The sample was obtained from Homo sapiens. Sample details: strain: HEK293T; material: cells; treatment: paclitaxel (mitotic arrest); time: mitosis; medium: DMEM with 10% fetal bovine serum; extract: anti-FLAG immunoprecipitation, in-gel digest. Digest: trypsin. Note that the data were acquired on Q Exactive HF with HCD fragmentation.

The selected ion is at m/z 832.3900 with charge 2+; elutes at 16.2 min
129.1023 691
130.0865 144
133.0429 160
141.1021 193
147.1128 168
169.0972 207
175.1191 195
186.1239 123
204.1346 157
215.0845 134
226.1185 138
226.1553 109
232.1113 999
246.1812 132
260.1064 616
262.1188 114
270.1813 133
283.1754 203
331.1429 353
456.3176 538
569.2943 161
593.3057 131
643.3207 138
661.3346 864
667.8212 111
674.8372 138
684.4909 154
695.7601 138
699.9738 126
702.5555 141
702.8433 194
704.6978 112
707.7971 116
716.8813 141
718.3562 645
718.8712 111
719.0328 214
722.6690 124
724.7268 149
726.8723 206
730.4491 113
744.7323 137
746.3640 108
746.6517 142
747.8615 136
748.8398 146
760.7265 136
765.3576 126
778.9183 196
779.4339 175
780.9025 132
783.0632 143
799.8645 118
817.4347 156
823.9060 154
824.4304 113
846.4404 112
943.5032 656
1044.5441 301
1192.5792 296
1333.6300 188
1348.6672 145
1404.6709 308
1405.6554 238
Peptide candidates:
1) C(cam)VAC(cam)ETPK(cam)PGTC(cam)VK [75%]
Fragment matches: {"129.1023": "y1-18", "130.0865": "y1-17", "133.0429": "a1", "147.1128": "y1", "232.1113": "a2", "246.1812": "y2", "260.1064": "b2", "331.1429": "b3", "643.3207": "y6-18", "661.3346": "y6", "702.8433": "y12^2", "846.4404": "y7", "943.5032": "y8", "1044.5441": "y9", "1333.6300": "y11", "1404.6709": "y12"}